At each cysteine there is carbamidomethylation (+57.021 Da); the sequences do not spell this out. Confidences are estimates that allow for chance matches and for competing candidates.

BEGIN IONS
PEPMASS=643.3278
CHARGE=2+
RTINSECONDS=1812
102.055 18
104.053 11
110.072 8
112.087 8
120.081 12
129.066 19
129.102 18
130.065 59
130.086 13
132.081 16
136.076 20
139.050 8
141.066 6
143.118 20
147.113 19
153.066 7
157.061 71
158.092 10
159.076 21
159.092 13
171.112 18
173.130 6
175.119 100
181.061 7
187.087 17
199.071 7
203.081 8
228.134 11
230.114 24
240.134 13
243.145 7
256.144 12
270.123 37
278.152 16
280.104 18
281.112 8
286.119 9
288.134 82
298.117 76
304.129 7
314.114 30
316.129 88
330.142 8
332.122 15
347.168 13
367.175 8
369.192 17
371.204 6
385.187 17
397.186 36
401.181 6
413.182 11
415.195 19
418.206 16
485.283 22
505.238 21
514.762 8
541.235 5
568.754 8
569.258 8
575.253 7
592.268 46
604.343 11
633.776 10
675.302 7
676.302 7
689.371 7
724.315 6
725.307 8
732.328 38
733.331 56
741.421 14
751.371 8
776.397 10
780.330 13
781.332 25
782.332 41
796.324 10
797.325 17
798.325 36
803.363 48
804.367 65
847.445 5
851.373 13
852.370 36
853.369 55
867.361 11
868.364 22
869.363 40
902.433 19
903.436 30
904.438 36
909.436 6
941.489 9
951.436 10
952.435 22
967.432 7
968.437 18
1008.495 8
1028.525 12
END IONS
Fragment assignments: 147.113: y1 +K; 278.152: y2 +M; 604.343: y6; 741.421: y7 +H; 371.204: y7++; 941.489: y9 +AE; 1028.525: y10 +S; 514.762: y10++; 909.436: b10; 1008.495: b11 +V; 129.102: y1-H2O; 130.086: y1-NH3; 240.134: b3-H2O; 102.055: immonium E; 104.053: immonium M; 110.072: immonium H
Rank 1: GSISAEHGLGVMK
Match confidence: probable
Matched intensity: 9%
Cleavages seen: 7 of 12
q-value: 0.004
Observed mass: 1284.641 Da
Order not fixed by the main ion series: G1-I3, A5-E6, G8-G10

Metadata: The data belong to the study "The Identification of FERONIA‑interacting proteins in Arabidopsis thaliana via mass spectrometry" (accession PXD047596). Origin (species): Arabidopsis thaliana. Digestion protease: trypsin. Acquisition details: instrument Q Exactive HF-X, fragmentation HCD.